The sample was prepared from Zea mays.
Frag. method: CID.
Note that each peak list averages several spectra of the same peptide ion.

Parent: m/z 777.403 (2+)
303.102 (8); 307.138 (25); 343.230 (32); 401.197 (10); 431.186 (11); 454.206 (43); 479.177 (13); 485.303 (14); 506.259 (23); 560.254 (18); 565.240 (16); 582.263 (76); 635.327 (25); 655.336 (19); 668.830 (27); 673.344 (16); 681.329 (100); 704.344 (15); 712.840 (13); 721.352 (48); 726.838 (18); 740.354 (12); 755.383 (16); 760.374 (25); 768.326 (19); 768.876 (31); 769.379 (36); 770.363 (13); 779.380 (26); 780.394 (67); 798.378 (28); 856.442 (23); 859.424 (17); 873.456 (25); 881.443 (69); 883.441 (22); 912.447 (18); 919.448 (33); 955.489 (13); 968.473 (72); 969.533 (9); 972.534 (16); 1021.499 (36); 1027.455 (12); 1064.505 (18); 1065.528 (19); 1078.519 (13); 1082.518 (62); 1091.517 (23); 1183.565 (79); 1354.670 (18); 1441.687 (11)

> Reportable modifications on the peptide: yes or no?
Yes, this peptide has carbamidomethylation on C13.

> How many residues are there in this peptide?
Number of residues: 14.

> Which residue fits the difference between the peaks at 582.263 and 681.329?
That is a gap of 99.066, so it matches valine (V) (residue mass 99.068).

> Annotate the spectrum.
307.138 (y2) | 454.206 (y3) | 582.263 (y4) | 681.329 (y5) | 780.394 (y6) | 881.443 (y7) | 968.473 (y8) | 1082.518 (y9) | 1183.565 (y10) | 673.344 (b7) | 873.456 (b9) | 972.534 (b10) | 565.240 (y4-17) | 1064.505 (y9-18) | 668.830 (y12-17(2+)) | 655.336 (b7-18) | 955.489 (b10-17) | 768.876 (precursor-17(2+)) | 769.379 (precursor-17(2+) 13C)

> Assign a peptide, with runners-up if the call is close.
ISGLTNSTVVQFC(cam)K [0.99]

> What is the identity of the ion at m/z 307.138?
Identity of m/z 307.138: y2 - the last 2 residues (CK), charge 1+.

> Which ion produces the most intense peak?
m/z 681.329 = y5; the last 5 residues (VQFCK), charge 1+.

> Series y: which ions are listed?
y2, y3, y4, y5, y6, y7, y8, y9 and y10.

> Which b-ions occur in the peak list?
b7, b9 and b10.